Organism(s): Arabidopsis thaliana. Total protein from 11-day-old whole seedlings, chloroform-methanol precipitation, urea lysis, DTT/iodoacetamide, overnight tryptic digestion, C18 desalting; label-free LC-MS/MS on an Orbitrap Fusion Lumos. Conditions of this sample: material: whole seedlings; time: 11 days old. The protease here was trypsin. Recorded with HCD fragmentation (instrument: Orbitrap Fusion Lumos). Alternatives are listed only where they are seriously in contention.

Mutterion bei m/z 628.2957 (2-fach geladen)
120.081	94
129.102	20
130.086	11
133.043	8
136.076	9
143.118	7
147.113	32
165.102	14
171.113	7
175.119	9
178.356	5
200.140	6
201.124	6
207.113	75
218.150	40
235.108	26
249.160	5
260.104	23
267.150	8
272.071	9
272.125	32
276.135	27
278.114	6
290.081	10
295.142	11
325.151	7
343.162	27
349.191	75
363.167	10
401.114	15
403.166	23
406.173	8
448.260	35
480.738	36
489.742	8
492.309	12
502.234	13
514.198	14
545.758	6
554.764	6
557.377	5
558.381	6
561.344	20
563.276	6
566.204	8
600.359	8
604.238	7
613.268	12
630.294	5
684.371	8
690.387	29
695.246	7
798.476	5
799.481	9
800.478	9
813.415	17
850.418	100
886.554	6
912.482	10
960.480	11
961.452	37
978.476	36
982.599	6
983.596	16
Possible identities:
1) [+43.0058]-SFQC[+57.0215]ELVMAK (85%)
Modifications: carbamylation on the N-terminus and carbamidomethylation on C4
Calculated mass: 1254.5737 Da
Precursor error: +2.5 ppm
Share of listed intensity explained: 63%
Bond coverage: 9 of 9
Order taken from the database: none
What each peak is: 120.081 imm F, 129.102 y1-H2O, 130.086 y1-NH3, 133.043 imm C(cam), 147.113 y1, 200.140 y2-H2O, 201.124 y2-NH3, 218.150 y2, 260.104 b2-H2O, 272.071 internal-C[+57.0215]E-H2O, 276.135 internal-FQ, 278.114 b2, 290.081 internal-C[+57.0215]E, 349.191 y3, 403.166 internal-C[+57.0215]EL, 406.173 b3, 448.260 y4, 480.738 y8-H2O²⁺, 489.742 y8²⁺, 502.234 internal-C[+57.0215]ELV, 554.764 y9-NH3²⁺, 561.344 y5, 563.276 y9²⁺, 566.204 b4, 690.387 y6, 695.246 b5, 850.418 y7, 961.452 y8-NH3, 978.476 y8